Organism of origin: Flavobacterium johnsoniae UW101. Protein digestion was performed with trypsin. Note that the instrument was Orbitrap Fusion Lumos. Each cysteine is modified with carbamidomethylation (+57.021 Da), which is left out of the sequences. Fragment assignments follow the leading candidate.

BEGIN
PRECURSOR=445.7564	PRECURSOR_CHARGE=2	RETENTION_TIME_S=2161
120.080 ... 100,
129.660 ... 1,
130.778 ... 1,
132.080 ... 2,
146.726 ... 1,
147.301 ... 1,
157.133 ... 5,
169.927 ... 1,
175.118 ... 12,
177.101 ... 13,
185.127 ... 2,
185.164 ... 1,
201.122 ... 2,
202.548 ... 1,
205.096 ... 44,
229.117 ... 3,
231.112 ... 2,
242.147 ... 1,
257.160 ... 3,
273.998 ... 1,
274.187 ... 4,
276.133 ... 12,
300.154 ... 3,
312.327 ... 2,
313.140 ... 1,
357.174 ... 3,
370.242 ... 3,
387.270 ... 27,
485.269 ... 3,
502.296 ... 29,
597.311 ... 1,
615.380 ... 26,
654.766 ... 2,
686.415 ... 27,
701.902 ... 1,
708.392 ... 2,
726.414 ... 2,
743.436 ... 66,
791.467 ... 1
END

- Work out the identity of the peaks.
  175.118 y1; 274.187 y2; 387.270 y3; 502.296 y4; 615.380 y5; 686.415 y6; 743.436 y7; 205.096 b2; 276.133 b3; 257.160 y2-NH3; 370.242 y3-NH3; 485.269 y4-NH3; 726.414 y7-NH3; 177.101 a2; 157.133 internal AL-CO; 185.127 internal AL; 201.122 internal LD-CO; 229.117 internal LD; 242.147 internal GAL; 300.154 internal ALD; 357.174 internal GALD; 120.080 immonium F

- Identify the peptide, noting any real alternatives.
  FGALDLVR - 99%

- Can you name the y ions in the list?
  y1, y2, y3, y4, y5, y6 and y7.

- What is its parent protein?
  SprA (sprA, Q5I6C7), residues 1254 to 1261.

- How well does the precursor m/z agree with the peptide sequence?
  A theoretical m/z of 445.7584 puts the error at -4.4 ppm.

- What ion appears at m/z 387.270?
  Assignment for m/z 387.270: y3, i.e. the last 3 residues (LVR), charge 1+.